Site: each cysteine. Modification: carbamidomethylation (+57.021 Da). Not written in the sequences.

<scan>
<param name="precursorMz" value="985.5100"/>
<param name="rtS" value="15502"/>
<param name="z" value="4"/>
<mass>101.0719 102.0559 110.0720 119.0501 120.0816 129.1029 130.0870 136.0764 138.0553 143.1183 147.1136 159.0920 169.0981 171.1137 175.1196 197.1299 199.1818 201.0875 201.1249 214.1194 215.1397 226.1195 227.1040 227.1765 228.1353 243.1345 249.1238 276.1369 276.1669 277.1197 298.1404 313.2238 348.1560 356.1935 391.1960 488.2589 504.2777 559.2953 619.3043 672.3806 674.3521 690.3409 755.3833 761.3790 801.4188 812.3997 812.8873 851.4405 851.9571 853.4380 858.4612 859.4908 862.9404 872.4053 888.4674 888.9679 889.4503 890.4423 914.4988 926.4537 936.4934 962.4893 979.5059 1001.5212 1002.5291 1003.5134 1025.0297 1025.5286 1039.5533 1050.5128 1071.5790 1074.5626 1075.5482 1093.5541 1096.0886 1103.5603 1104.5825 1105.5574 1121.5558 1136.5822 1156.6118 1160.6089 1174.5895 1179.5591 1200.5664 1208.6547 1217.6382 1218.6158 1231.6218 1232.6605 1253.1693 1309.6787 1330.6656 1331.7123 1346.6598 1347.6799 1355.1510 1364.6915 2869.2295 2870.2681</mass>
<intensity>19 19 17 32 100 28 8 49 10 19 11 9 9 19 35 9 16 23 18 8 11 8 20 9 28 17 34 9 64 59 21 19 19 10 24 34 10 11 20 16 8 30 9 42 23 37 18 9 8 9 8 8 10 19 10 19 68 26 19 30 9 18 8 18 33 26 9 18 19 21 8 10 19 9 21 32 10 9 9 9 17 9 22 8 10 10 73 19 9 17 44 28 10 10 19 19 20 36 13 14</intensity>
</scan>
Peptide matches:
* FEAPEALFQPHLINVEGVGVAELLFNTIQAADIDTR picked at isotope +1 45%
* FEAPEALFQPHLINVEGVGVAELLFN(deam)TIQAADIDTR 35%
* FEAPEALFQPHLIN(deam)VEGVGVAELLFNTIQAADIDTR 5%
* anything else 15%
Protein match: Actin-related protein 2 (ACTR2, P61160)
Position in protein: 259-294
Taxon: Homo sapiens
Precursor neutral mass: 3938.011 Da (M+1 peak)
Fragment annotation under the best match: 120.08 [imm(F)] | 889.45 [y8] | 276.17 [y2] | 277.12 [b2] | 761.38 [y7] | 1364.69 [y12] | 175.12 [y1] | 249.12 [a2] | 1002.53 [y9] | 1103.56 [y10] | 690.34 [y6] | 228.14 [int GVA] | 391.20 [y3] | 1174.59 [b22++] | 298.14 [int EAP] | 619.30 [y5] | 1347.68 [y12-NH3] | 872.41 [y8-NH3] | 102.06 [imm(E)] | 1346.66 [y12-H2O] | 101.07 [imm(Q)] | 348.16 [b3] | 1025.53 [b19++ 13C] | 110.07 [imm(H)] | 504.28 [y4] | 1074.56 [b20++] | 851.44 [y15-H2O++] | 1025.03 [b19++] | 936.49 [y17-H2O++] | 214.12 [int GVG]

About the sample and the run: Species of origin: Homo sapiens. Fragmentation type: HCD.